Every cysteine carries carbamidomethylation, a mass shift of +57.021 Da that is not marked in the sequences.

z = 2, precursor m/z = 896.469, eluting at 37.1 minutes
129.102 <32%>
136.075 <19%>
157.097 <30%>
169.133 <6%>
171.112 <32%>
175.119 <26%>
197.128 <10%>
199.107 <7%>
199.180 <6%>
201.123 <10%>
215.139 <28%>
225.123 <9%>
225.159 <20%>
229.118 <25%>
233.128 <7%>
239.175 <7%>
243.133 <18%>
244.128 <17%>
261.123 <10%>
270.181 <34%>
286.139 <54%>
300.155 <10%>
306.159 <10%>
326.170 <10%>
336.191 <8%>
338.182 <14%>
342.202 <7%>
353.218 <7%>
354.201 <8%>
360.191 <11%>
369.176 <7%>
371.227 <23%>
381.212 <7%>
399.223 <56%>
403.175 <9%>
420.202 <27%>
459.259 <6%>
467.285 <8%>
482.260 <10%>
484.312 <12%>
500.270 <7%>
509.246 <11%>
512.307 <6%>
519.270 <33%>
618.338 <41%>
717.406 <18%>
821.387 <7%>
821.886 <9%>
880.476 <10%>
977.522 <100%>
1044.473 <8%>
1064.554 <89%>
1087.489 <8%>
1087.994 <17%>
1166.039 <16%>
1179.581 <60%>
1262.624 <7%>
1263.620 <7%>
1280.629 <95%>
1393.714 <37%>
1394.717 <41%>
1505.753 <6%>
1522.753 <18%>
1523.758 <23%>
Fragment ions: 175.119: y1 | 306.159: y2 | 420.202: y3 | 519.270: y4 | 618.338: y5 | 717.406: y6 | 880.476: y7 | 977.522: y8 | 1064.554: y9 | 1179.581: y10 | 1280.629: y11 | 1393.714: y12 | 1522.753: y13 | 171.112: b2 | 270.181: b3 | 399.223: b4 | 512.307: b5 | 403.175: y3-NH3 | 1262.624: y11-H2O | 381.212: b4-H2O | 371.227: a4 | 484.312: a5 | 129.102: int(GV-CO) | 157.097: int(GV) | 197.128: int(LT-H2O) | 201.123: int(VE-CO) | 215.139: int(LT) | 225.123: int(EL-H2O) | 229.118: int(VE) | 233.128: int(PY-CO) | 243.133: int(EL) | 261.123: int(PY) | 286.139: int(GVE) | 342.202: int(VEL) | 360.191: int(PYV) | 459.259: int(PYVV) | 136.075: immonium Y | 1263.620: y11-H2O+i | 1394.717: y12+i | 1523.758: y13+i
Leading candidate: IGVELTDSPYVVVNMR
Certainty: 0.99
Lower-ranked matches: none
Modified residues: none; Protein: Phosphoenolpyruvate carboxykinase [GTP] (pckG, A3DJE3); Organism: Acetivibrio thermocellus; Order not shown by the fragments: I1-G2

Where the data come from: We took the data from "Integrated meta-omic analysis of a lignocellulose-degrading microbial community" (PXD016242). The digest was prepared with trypsin. The mass spectrometer used was Q Exactive, with HCD as the fragmentation method.